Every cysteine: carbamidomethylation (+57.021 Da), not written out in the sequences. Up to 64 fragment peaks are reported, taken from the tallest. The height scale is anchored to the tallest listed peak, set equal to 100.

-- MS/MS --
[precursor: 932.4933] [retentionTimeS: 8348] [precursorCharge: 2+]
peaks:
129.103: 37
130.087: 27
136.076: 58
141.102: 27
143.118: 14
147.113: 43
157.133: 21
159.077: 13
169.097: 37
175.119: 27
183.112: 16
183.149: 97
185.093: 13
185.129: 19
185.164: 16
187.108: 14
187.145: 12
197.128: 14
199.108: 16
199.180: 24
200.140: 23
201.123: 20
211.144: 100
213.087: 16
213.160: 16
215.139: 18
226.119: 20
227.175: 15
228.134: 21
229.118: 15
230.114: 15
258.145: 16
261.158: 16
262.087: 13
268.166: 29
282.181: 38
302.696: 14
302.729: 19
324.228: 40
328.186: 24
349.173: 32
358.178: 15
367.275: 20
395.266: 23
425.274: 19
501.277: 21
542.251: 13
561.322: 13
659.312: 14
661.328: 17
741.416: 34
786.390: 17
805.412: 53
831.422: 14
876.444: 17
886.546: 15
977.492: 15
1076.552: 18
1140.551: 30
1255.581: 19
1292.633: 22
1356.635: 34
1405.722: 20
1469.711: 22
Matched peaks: 147.113 is y1 +K, 349.173 is y3 +SD, 561.322 is y5 +IV, 805.412 is y7 +PM(ox), 876.444 is y8 +A, 977.492 is y9 +T, 1140.551 is y10 +Y, 1255.581 is y11 +D, 1356.635 is y12 +T, 1469.711 is y13 +L, 185.129 is b2 +IA, 282.181 is b3 +P, 395.266 is b4 +I, 129.103 is y1-H2O, 130.087 is y1-NH3, 741.416 is y7-CH4SO, 1292.633 is y12-CH4SO, 1405.722 is y13-CH4SO, 831.422 is y15-H2O(2+), 157.133 is a2, 324.228 is int. PIL, 358.178 is int. PM(ox)I, 425.274 is int. PILT, 136.076 is imm. Y
Proposed peptides: {"IAPILTDYTAPM(ox)IVSDK": "almost certain, 99%"}
Formula: C84H138N18O27S
Precursor mass error: +1.1 ppm
Matched intensity: 43%
Bond coverage: 12 of 16
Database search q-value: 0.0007
Residues the ladder does not order: I1-A2, P11-M12, I13-V14, S15-D16

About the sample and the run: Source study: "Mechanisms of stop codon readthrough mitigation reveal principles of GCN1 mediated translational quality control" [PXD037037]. Species listed for the study: Caenorhabditis elegans and Homo sapiens. Proteins were digested with trypsin. These are HCD spectra acquired on Q Exactive HF.